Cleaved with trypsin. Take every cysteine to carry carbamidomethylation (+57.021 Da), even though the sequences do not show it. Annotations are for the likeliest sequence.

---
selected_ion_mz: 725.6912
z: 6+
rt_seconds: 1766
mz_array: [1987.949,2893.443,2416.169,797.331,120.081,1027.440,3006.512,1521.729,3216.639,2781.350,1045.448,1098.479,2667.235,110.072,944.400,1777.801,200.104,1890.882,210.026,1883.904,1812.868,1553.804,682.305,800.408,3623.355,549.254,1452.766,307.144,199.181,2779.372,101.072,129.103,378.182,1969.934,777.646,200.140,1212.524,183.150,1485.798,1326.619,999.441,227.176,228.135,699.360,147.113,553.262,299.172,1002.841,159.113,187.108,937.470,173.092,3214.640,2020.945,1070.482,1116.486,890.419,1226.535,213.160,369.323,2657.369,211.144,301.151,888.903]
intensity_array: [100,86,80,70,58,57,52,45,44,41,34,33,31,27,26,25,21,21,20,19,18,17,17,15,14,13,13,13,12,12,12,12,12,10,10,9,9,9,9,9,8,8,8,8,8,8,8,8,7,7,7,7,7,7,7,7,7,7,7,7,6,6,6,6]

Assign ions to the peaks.
2893.443 y26, 2416.169 y22, 797.331 b7, 120.081 Imm-F, 1027.440 b9-H2O, 3006.512 y27, 1521.729 y13, 3216.639 y29-NH3, 1045.448 b9, 1098.479 b10-H2O, 110.072 Imm-H, 944.400 b8, 200.104 int(AQ), 1883.904 y17, 1812.868 y16, 682.305 b6, 800.408 y7, 549.254 y9^2+, 307.144 y2, 199.181 int(II-CO), 101.072 Imm-Q, 129.103 y1-H2O, 378.182 y3, 200.140 int(QV-CO), 1212.524 y10, 227.176 int(II), 228.135 int(QV), 699.360 y6, 147.113 y1, 553.262 b5, 299.172 int(AQV), 1002.841 y27^3+, 937.470 y8, 173.092 int(TA), 2020.945 y18, 1116.486 b10, 1226.535 b11-H2O, 213.160 int(VI), 301.151 int(TAQ)

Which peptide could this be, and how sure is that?
  PPQETEDFTAQVIILNHPGQIHAGYAPVLDCHTAHIACK (confidence 0.99)

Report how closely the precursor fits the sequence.
The m/z should be 725.6932 in theory, so the error is -2.8 ppm.

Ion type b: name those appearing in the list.
b5, b6, b7, b8, b9 and b10.

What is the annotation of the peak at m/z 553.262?
For m/z 553.262, the assignment is b5: the first 5 residues (PPQET), charge 1+.

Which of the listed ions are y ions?
y1, y2, y3, y6, y7, y8, y9, y10, y13, y16, y17, y18, y22, y26 and y27.